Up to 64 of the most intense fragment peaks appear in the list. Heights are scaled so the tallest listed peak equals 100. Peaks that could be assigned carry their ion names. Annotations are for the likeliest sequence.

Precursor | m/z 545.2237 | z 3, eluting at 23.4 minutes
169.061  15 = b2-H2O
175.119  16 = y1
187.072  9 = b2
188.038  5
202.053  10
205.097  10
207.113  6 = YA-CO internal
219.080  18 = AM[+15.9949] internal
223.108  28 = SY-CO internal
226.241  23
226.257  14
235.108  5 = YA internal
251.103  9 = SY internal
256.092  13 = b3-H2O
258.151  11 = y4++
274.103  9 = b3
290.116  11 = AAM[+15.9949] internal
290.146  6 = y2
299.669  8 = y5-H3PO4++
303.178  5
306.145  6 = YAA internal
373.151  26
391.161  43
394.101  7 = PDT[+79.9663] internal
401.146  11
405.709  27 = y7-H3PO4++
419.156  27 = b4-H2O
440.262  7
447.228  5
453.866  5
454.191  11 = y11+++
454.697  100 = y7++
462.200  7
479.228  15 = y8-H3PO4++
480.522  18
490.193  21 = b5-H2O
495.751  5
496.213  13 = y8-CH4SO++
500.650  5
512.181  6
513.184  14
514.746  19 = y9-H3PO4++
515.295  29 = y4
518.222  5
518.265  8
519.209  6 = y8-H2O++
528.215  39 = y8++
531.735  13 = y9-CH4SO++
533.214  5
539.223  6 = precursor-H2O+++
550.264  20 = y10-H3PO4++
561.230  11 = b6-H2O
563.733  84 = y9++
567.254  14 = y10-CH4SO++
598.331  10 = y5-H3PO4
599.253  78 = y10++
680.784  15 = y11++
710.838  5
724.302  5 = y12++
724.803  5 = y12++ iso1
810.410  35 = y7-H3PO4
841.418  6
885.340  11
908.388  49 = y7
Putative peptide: EGSYAAM[+15.9949]PDT[+79.9663]PKDR, probability 0.99
Modified residues: oxidation on M7 and phosphorylation on T10
Chemical formula: C64H101N18O28PS
Matched intensity: 76%
Cleavages seen: 9 of 13
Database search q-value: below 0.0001
Taxon: Arabidopsis thaliana
Precursor neutral mass: 1632.649 Da
Stretches of unproven order: E1-G2, P8-T10, P11-K12

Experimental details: Taxon: Arabidopsis thaliana. Experimental condition: strain: Col-0; genotype: wild type; material: shoot; treatment: abscisic acid (ABA); dose: 50 µM; time: 90 min; extract: phosphopeptide enrichment (HAMMOC). Proteins were subjected to digestion with trypsin. Instrument = Q Exactive; fragmentation = HCD.